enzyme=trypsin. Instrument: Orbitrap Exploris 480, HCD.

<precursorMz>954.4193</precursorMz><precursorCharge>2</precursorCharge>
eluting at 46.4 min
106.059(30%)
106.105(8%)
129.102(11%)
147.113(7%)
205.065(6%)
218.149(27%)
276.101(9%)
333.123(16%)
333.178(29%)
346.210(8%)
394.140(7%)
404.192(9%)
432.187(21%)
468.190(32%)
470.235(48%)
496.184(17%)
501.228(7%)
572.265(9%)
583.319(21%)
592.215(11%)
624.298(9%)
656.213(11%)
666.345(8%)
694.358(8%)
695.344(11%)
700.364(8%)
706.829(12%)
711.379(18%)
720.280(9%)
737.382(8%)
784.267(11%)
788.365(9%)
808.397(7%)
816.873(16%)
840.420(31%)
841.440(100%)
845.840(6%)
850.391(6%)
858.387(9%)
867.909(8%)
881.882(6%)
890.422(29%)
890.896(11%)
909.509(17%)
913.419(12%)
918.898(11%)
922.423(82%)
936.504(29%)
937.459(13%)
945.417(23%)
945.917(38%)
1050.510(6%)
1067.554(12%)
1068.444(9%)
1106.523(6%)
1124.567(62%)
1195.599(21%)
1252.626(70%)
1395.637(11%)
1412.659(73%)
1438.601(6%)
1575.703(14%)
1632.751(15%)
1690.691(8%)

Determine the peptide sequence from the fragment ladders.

The precursor, m/z 954.4193 with charge state 2+, has neutral mass 1906.824 Da.

From the C-terminus, the y series, with water plus one proton (19.018) as its origin:
y1 147.113: +128.095 = K
y2 218.149: +71.036 = A
y3 333.178: +115.029 = D
y4 470.235: +137.057 = H
y5 583.319: +113.084 = L/I
y6 711.379: +128.060 = Q
y7 840.420: +129.041 = E
y9 1067.554: +227.134 = a gap (could be A + R, or L/I + N, or Q + V, in either order)
y10 1124.567: +57.013 = G
y11 1195.599: +71.032 = A
y12 1252.626: +57.027 = G
y13 1412.659: +160.033 = C(+57.02)
y14 1575.703: +163.044 = Y
Delta (MH+ - last y): 332.13 = residues not identified by this step

b series, N-terminal end first, starting from the mass of a proton (1.007):
b(n) 276.101: +275.094 = a gap (could be M(+15.99) + Q, in either order)
b(n) 333.123: +57.022 = G
b(n) 496.184: +163.061 = Y
b(n) 656.213: +160.029 = C(+57.02)
b(n) 784.267: +128.054 = a gap (could be Q, or A + G, in either order)
b(n) 1438.601: +654.334 = residues not identified by this step
b(n) 1690.691: +252.090 = a gap (could be D + H, in either order)
Going from the last b ion to the whole peptide (MH+ minus water): 199.13 = a gap (could be A + K, in either order)

Combined: [275.094 Da]GYC[Carbamidomethyl]GAG[227.134 Da]EQLHDAK. These steps give only the mass of each gap. L = Leu or Ile.

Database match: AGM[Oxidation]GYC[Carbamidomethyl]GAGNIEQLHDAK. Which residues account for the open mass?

- AGM[Oxidation]: calculated 275.094, observed 275.094
- NI: calculated 227.127, observed 227.134
Total: 1906.830 Da calculated, 1906.824 Da from the precursor.

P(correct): 99%
Annotation: [(129.102, "y1-H2O"), (147.113, "y1"), (205.065, "int GM[Oxidation]"), (218.149, "y2"), (276.101, "b3"), (333.123, "b4"), (333.178, "y3"), (432.187, "b5-CH4SO"), (468.190, "a5"), (470.235, "y4"), (496.184, "b5"), (583.319, "y5"), (592.215, "b6-CH4SO"), (656.213, "b6"), (694.358, "y6-NH3"), (706.829, "y13++"), (711.379, "y6"), (720.280, "b8-CH4SO"), (784.267, "b8"), (788.365, "y14++"), (816.873, "y15++"), (840.420, "y7"), (845.840, "b16++"), (881.882, "y16-NH3++"), (918.898, "y17++"), (922.423, "p-CH4SO++"), (945.417, "p-H2O++"), (945.917, "p-NH3++"), (1050.510, "y9-NH3"), (1067.554, "y9"), (1068.444, "b11"), (1124.567, "y10"), (1195.599, "y11"), (1252.626, "y12"), (1395.637, "y13-NH3"), (1412.659, "y13"), (1438.601, "b14"), (1575.703, "y14"), (1632.751, "y15"), (1690.691, "b16")]